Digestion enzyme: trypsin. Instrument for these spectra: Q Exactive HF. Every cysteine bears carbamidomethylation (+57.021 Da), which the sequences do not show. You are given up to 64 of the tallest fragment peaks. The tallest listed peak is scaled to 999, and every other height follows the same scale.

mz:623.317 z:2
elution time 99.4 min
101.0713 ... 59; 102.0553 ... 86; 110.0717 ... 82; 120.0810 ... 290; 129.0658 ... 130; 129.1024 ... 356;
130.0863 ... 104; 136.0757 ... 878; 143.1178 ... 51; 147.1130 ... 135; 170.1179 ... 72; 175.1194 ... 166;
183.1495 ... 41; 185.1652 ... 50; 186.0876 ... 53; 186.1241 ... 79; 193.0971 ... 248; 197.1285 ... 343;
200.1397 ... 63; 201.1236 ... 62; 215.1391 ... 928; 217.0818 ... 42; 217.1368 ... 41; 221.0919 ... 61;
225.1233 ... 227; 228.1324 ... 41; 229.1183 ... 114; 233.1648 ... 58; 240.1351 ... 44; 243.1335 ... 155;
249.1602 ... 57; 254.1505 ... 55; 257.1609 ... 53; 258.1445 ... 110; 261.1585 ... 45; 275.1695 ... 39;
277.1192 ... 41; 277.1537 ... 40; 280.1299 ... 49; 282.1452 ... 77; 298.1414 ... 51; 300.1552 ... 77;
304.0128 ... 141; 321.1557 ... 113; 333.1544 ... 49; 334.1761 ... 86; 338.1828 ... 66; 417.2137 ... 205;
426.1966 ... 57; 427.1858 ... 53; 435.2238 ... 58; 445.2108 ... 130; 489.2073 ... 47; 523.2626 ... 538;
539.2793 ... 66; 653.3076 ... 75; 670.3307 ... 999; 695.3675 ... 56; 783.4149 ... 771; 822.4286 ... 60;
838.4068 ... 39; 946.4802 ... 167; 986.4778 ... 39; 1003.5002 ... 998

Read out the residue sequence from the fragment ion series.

The uncharged mass of the precursor at m/z 623.317 (2+) is 1244.619 Da.

Starting from water plus a proton (19.018), the y series reads from the C-terminus:
y1 175.1194: +156.1016 = R
y2 338.1828: +163.0634 = Y
y4 523.2626: +185.0798 = a mass that would fit A + N, or G + Q
y5 670.3307: +147.0681 = F
y6 783.4149: +113.0842 = L/I
y7 946.4802: +163.0653 = Y
y8 1003.5002: +57.0200 = G
Difference between MH+ and the last y ion: 242.13 = a mass that would fit E + L/I, or K + N

The b ions, taken from the N-terminus, build up from a proton (1.007):
b2 243.1335: +242.1262 = a mass that would fit E + L/I, or K + N
b3 300.1552: +57.0217 = G

Reading, N- to C-terminus: [gap 242.1262]GYLF[gap 185.0798]YR (unresolved stretches are given as masses). Read L as L or I.

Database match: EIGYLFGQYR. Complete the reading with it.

The gap of 242.1262 is EI, calculated 242.127.
The gap of 185.0798 is GQ, calculated 185.080.
Total: 1244.619 Da calculated, 1244.619 Da from the precursor.

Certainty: almost certain, 99%
Fragment annotation: imm. Q at 101.07, a1 at 102.06, imm. F at 120.08, imm. Y at 136.08, y1 at 175.12, int. GQ at 186.09, int. GY-CO at 193.10, a2 at 215.14, int. GY at 221.09, b2-H2O at 225.12, int. LF-CO at 233.16, b2 at 243.13, int. YL-CO at 249.16, int. LF at 261.16, int. YL at 277.15, b3-H2O at 282.15, b3 at 300.16, y2-NH3 at 321.16, int. FGQ at 333.15, int. IGY at 334.18, y2 at 338.18, b4-H2O at 445.21, y4 at 523.26, y5-NH3 at 653.31, y5 at 670.33, y6 at 783.41, y7 at 946.48, y8-NH3 at 986.48, y8 at 1003.50